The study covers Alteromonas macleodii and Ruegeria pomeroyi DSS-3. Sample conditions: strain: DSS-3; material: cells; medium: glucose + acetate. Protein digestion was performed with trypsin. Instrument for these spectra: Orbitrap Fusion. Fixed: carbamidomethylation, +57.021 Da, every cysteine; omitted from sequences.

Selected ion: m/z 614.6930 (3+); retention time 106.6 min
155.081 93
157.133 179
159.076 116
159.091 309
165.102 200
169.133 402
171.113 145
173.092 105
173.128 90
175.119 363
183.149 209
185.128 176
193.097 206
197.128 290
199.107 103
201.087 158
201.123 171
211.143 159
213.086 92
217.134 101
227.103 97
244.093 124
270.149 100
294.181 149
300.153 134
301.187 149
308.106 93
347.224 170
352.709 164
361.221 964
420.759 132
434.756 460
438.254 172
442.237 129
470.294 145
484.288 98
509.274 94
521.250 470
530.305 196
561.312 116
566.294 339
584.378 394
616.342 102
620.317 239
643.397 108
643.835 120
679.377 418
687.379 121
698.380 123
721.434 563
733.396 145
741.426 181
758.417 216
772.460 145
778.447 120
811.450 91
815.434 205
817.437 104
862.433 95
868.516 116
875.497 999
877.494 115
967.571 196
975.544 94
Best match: KGTLALHFVPVLGGSAFK (prob. 99%)
Modified residues: none
Calculated mass: 1841.0563 Da
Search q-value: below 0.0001
Measured neutral mass: 1841.057 Da
Order taken from the database: K1-L6, G14-A16, F17-K18
Marked peaks:
| m/z | ion |
|---|---|
| 157.133 | int LA-CO |
| 159.076 | int GT |
| 169.133 | int VP-CO |
| 171.113 | int LG |
| 185.128 | int LA |
| 197.128 | int VP |
| 270.149 | b3-NH3 |
| 294.181 | y2 |
| 352.709 | b7-NH3 2+ |
| 361.221 | b7 2+ |
| 434.756 | b8 2+ |
| 438.254 | y9 2+ |
| 484.288 | b9 2+ |
| 509.274 | y5 |
| 566.294 | y6 |
| 584.378 | b6 |
| 679.377 | y7 |
| 721.434 | b7 |
| 778.447 | y8 |
| 868.516 | b8 |
| 875.497 | y9 |
| 967.571 | b9 |